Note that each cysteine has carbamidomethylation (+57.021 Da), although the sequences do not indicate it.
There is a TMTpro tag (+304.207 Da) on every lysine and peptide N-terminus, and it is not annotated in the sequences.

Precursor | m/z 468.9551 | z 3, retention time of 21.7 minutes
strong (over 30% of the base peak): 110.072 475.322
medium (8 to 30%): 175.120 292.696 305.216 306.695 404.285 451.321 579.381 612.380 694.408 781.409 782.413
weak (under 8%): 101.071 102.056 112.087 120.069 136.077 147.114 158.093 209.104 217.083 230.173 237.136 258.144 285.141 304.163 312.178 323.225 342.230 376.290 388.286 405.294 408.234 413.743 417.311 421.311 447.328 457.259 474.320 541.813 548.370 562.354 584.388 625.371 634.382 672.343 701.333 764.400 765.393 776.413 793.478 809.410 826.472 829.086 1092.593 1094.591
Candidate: VAHVDQK
P(correct): 99%
Formula: C50[13C]14H107N13[15N]4O17 | Error: +3.8 ppm | Explained intensity: 72% | Bond coverage: 6 of 6 | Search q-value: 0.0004 | Observed mass: 1403.843 Da | Residues whose order the peaks leave open: none
Annotation:
m/z 101.071: imm(Q)
m/z 110.072: imm(H)
m/z 209.104: internal AH
m/z 237.136: internal HV
m/z 305.216: cleaved tag
m/z 306.695: b3++
m/z 376.290: a1
m/z 404.285: b1
m/z 413.743: b5++
m/z 447.328: a2
m/z 451.321: y1
m/z 457.259: y5-NH3++
m/z 475.322: b2
m/z 562.354: y2-NH3
m/z 579.381: y2
m/z 584.388: a3
m/z 612.380: b3
m/z 694.408: y3
m/z 793.478: y4
m/z 826.472: b5

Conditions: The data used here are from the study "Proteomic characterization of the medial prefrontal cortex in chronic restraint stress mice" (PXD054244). The sample was taken from Mus musculus. The sample: material: medial prefrontal cortex. Protease used: trypsin. Measurements were performed with Orbitrap Fusion Lumos as the instrument.